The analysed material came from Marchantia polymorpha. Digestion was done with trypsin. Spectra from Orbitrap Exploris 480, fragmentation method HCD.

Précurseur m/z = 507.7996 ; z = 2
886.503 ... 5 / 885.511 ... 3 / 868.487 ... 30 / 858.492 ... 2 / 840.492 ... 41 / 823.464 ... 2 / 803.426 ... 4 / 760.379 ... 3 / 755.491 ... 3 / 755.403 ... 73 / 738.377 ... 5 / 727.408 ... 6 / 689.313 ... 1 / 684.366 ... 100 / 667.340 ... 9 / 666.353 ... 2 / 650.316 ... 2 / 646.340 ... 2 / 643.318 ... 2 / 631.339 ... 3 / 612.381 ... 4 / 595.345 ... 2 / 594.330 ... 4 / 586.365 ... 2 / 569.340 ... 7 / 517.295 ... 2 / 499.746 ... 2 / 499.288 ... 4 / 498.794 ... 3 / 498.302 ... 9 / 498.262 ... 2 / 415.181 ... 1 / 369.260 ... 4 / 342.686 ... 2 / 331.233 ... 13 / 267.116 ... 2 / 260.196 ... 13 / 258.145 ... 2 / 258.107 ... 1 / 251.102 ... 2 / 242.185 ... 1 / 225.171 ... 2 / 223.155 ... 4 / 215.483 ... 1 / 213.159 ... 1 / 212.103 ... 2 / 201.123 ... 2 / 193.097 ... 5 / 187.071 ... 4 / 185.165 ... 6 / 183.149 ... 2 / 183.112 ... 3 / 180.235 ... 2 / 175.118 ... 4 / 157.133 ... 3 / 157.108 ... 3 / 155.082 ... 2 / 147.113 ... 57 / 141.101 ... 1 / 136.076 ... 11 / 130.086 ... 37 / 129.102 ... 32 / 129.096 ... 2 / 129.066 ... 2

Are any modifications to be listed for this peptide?
No, there is none to report.

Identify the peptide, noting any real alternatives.
RLVEADALK [confident, 99%]

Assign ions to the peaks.
147.113 [y(1)], 260.196 [y(2)], 331.233 [y(3)], 517.295 [y(5)], 646.340 [y(6)], 858.492 [y(8)], 369.260 [b(3)], 498.302 [b(4)], 569.340 [b(5)], 684.366 [b(6)], 342.686 [b(6)(2+)], 755.403 [b(7)], 868.487 [b(8)], 129.102 [y(1)-H2O], 130.086 [y(1)-NH3], 242.185 [y(2)-H2O], 666.353 [b(6)-H2O], 667.340 [b(6)-NH3], 738.377 [b(7)-NH3], 727.408 [a(7)], 840.492 [a(8)], 498.794 [prec-H2O(2+)], 499.288 [prec-NH3(2+)], 185.165 [internal LV-CO], 187.071 [internal AD], 213.159 [internal LV], 258.107 [internal ADA], 415.181 [internal VEAD]

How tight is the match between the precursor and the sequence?
Computed m/z 507.8007, giving -2.3 ppm error.

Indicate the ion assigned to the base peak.
The ion b(6) accounts for m/z 684.366: the first 6 residues (RLVEAD), charge 1+.

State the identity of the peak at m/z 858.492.
Ion: y(8). m/z: 858.492. Corresponds to the last 8 residues (LVEADALK), charge 1+.